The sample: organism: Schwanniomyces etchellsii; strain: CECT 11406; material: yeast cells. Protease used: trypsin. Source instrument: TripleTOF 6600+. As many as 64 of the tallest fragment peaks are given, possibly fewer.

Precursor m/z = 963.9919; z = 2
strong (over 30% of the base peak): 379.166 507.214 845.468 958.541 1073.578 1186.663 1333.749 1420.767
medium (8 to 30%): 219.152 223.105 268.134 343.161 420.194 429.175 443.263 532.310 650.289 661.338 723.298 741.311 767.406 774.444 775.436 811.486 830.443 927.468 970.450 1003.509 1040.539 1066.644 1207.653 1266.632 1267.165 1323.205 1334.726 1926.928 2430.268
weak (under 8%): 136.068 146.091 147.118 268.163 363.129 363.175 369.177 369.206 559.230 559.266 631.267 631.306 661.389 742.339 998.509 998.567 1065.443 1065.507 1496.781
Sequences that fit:
#1 SYQQSFLDLALESNALK | very high
Modified residues: none
Error: -2.2 ppm
Cleavages seen: 10 of 16
Residues whose order the peaks leave open: S1-Q3, S13-K17
Fragment matches:
223.105  a2
379.166  b3
507.214  b4
532.310  y5
723.298  b6-H2O
741.311  b6
774.444  y7
830.443  y15-NH3++
845.468  y8
958.541  y9
1065.507  b9-NH3
1073.578  y10
1186.663  y11
1266.632  b11
1333.749  y12
1420.767  y13